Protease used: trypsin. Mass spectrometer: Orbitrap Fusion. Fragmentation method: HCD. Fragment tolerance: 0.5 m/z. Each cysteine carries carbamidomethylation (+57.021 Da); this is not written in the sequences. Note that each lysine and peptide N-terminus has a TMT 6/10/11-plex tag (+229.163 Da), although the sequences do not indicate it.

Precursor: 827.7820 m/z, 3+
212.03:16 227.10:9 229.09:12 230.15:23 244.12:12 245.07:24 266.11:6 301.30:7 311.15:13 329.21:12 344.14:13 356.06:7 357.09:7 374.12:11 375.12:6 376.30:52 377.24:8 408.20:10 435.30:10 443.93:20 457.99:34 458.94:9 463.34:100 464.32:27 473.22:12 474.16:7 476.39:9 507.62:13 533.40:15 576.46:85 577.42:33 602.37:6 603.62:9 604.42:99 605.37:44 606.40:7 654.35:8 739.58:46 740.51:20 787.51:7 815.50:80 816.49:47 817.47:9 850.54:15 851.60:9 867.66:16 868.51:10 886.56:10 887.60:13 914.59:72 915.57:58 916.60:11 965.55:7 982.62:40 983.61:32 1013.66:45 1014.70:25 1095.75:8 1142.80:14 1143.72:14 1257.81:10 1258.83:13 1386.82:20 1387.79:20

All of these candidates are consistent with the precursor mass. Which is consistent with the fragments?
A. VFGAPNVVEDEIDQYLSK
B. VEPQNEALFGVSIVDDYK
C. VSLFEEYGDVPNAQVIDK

The answer is VFGAPNVVEDEIDQYLSK, option A. A count of matched b and y ions gives 17 for A, 6 for B and 4 for C.

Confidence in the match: 0.99
Interpreted peaks: 463.34 (y2), 604.42 (b4), 576.46 (y3), 815.50 (b6), 914.59 (b7), 376.30 (y1), 816.49 (b6 13C), 739.58 (y4), 1013.66 (b8), 605.37 (b4 13C), 982.62 (y6), 457.99 (b7^2), 577.42 (y3 13C), 983.61 (y6 13C), 464.32 (y2 13C), 1014.70 (b8 13C), 1386.82 (b11), 740.51 (y4 13C), 1387.79 (b11 13C), 867.66 (y5), 533.40 (b3), 850.54 (y5-17), 1142.80 (b9), 329.21 (b1), 1257.81 (b10), 868.51 (y5 13C), 886.56 (a7), 476.39 (b2), 851.60 (y5-17 13C), 1095.75 (y7), 377.24 (y1 13C), 965.55 (y6-17), 301.30 (a1), 787.51 (a6)